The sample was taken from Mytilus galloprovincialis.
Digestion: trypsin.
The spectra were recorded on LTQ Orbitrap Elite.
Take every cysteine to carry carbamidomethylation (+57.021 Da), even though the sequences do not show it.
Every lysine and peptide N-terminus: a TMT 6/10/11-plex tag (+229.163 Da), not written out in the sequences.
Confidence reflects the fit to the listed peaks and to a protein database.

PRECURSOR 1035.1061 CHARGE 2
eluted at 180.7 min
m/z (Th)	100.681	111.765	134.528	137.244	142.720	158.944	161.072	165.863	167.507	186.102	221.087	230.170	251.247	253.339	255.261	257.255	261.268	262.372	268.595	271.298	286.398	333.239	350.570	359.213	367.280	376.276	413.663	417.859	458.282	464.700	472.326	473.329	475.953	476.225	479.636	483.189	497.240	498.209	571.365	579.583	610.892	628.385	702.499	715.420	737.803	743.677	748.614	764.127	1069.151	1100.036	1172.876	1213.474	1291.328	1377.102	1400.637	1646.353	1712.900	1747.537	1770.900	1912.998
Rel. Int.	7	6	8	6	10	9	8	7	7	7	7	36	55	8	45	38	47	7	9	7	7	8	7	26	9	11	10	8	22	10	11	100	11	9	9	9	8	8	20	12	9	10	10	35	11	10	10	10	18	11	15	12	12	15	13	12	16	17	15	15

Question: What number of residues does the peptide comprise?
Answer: 15 residues.

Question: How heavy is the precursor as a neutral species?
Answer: 2068.198 Da, found by subtracting 1.00728 from the m/z and multiplying the difference by 2.

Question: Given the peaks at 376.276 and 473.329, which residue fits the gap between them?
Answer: Observed difference: 97.053. Matching residue: proline (P). Residue mass: 97.053.

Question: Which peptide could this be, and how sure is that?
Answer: EVIGSPWTVAVIDPK
Match confidence: 0.99

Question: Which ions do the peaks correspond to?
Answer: 376.276 = y1; 473.329 = y2; 359.213 = b1; 458.282 = b2; 571.365 = b3; 628.385 = b4; 715.420 = b5; 230.170 = intact tag